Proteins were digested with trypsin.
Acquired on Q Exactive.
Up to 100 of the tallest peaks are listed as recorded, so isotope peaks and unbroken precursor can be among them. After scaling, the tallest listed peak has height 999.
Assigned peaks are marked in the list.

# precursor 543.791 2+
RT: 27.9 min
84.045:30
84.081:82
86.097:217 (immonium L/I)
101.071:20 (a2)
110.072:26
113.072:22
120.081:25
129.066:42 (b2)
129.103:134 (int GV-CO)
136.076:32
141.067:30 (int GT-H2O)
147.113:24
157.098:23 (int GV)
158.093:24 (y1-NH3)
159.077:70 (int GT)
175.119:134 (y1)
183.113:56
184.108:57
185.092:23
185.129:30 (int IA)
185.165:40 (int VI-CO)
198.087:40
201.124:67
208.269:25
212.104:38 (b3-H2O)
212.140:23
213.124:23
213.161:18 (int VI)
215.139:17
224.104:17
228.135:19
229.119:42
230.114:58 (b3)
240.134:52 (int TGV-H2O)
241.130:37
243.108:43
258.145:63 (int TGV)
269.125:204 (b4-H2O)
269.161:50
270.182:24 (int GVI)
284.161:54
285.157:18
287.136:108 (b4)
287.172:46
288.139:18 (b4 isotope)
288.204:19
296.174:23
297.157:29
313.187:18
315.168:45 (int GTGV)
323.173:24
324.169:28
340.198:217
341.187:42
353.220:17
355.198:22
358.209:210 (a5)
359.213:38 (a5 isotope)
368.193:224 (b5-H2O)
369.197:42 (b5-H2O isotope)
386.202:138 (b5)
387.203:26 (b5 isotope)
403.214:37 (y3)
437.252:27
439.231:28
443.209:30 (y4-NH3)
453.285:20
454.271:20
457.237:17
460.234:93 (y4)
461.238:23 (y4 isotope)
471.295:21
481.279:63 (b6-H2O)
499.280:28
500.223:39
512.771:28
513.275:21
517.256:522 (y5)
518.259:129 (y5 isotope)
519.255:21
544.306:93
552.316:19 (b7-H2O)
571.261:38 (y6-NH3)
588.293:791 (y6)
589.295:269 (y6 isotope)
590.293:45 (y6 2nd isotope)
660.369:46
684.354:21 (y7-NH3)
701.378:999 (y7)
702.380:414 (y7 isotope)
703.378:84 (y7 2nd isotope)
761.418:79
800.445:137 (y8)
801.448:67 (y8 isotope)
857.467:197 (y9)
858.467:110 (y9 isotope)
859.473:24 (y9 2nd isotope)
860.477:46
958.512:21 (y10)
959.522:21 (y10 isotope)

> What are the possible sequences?
1. AGTGVIAGGPMR (99%)

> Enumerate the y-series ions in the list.
y1, y3, y4, y5, y6, y7, y8, y9 and y10.

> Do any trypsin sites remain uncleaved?
None.

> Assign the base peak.
Ion: y7. m/z: 701.378. Corresponds to the last 7 residues (IAGGPMR), charge 1+.